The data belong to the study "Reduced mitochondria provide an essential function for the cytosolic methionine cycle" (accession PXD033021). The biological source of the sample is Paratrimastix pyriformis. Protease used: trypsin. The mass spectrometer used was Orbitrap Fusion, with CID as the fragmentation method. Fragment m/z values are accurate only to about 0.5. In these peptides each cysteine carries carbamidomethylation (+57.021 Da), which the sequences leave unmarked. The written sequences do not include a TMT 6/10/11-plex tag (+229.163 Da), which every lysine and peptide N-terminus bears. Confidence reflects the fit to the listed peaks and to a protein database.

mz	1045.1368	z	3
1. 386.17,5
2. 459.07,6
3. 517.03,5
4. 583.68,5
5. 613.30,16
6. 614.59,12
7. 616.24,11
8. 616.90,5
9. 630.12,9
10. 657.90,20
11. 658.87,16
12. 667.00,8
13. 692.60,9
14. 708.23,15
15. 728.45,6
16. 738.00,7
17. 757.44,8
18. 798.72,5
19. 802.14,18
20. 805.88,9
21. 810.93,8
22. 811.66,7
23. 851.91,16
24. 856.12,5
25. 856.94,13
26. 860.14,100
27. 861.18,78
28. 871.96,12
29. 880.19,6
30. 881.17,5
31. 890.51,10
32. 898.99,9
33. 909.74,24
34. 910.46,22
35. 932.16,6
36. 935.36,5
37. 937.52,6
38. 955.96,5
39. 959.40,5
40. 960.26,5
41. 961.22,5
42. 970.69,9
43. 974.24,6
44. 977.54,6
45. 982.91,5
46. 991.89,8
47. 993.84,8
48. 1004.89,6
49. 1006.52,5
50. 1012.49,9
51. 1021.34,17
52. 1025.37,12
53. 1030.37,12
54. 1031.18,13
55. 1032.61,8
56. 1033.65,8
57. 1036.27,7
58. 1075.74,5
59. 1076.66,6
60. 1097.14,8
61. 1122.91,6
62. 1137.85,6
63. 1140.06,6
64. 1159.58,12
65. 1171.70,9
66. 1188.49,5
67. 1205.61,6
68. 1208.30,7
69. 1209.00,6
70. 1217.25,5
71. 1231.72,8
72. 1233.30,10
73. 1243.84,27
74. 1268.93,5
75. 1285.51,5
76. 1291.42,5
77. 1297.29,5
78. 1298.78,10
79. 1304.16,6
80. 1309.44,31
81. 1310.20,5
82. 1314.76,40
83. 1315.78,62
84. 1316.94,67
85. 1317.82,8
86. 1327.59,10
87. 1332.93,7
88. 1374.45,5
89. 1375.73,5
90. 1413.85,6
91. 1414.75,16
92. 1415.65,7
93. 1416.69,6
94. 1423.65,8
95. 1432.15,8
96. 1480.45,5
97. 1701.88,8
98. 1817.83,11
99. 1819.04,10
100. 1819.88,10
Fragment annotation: 386.17 [y3], 613.30 [y5-NH3], 630.12 [y5], 728.45 [b4-H2O], 1006.52 [b6-H2O], 1030.37 [b15++], 1171.70 [b7 or y11-NH3], 1188.49 [y11], 1217.25 [b19++], 1309.44 [b21++], 1327.59 [b9], 1414.75 [y13-H2O or a10], 1701.88 [b12]
Suggested sequence: QWDSMFM(+15.99)GVDCVEDIDASTAIMNPR, 0.55 / QWDSM(+15.99)FMGVDCVEDIDASTAIMNPR, 0.35
Positional isomers that this scan does not fully resolve.
Protein's organism: Paratrimastix pyriformis
Measured neutral mass: 3132.389 Da